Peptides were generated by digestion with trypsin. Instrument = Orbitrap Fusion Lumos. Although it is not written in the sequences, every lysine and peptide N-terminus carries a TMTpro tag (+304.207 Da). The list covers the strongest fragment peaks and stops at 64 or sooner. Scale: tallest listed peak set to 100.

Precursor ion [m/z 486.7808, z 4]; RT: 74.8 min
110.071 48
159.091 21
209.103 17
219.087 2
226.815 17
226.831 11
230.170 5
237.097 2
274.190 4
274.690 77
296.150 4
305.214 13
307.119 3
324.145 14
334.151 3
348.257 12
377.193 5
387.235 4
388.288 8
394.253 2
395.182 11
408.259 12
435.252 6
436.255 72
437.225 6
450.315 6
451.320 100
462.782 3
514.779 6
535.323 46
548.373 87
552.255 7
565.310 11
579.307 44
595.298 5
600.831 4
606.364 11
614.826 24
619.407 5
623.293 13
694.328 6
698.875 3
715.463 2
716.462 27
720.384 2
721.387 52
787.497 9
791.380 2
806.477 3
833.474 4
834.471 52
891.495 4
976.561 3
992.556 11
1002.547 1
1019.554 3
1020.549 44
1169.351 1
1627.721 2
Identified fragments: 451.320 is y1 +K | 548.373 is y2 +P | 274.690 is y2++ | 619.407 is y3 +A | 716.462 is y4 +P | 787.497 is y5 +A | 394.253 is y5++ | 462.782 is y6++ +H | 436.255 is b1 +M | 535.323 is b2 +V | 606.364 is b3 +A | 721.387 is b4 +D | 834.471 is b5 +L | 1020.549 is b6 +W | 579.307 is b7++ +H | 614.826 is b8++ +A | 698.875 is b10++ +PA | 1002.547 is b6-H2O | 408.259 is a1 | 806.477 is a5 | 992.556 is a6 | 209.103 is internal-HA | 296.150 is internal-WH-CO | 324.145 is internal-WH | 377.193 is internal-HAPA | 395.182 is internal-WHA | 552.255 is internal-DLWH | 110.071 is Imm-H | 159.091 is Imm-W | 305.214 is whole tag
Candidate: MVADLWHAPAPK (very strong)
Mods: only the fixed ones
Calculated monoisotopic mass: 1943.0948 Da
Precursor mass error: -0.4 ppm
Matched intensity: 84%
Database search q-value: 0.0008
Specificity: one end was not made by the enzyme